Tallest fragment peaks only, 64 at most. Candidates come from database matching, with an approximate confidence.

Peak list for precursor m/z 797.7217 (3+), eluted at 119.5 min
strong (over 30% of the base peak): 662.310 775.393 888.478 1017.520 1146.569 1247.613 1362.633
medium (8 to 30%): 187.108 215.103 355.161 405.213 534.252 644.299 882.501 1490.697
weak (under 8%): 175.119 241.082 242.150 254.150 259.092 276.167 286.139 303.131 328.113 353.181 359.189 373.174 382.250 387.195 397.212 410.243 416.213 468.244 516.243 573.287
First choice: DVASLSSQLQDTQ[Deamidated]ELLQEETR - 98%
Intensity explained: 94% | Bonds covered: 16 of 20 | Protein match: Myosin-11 (MYH11, P35749) | Neutral mass: 2390.143 Da | Order not shown by the fragments: D1-V2, L5-S6, S7-L9
Annotated peaks:
mz,ion
175.119,y1
276.167,y2
405.213,y3
534.252,y4
662.310,y5
775.393,y6
888.478,y7
1017.520,y8
1146.569,y9
1247.613,y10
1362.633,y11
1490.697,y12
215.103,b2
286.139,b3
373.174,b4
573.287,b6
387.195,y3-H2O
516.243,y4-H2O
644.299,y5-H2O
355.161,b4-H2O
468.244,b5-H2O
187.108,a2
241.082,internal-Q[Deamidated]E-H2O
242.150,internal-QL
259.092,internal-Q[Deamidated]E
303.131,internal-SSQ
359.189,internal-ASLS
416.213,internal-LSSQ

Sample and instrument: The origin of the sample is Homo sapiens. Recorded for this sample: clinical group: ovarian cancer metastasis; extract: ECM enrichment, urea solubilization, trypsin digest. Digestion of the proteins employed trypsin. Measured on Q Exactive.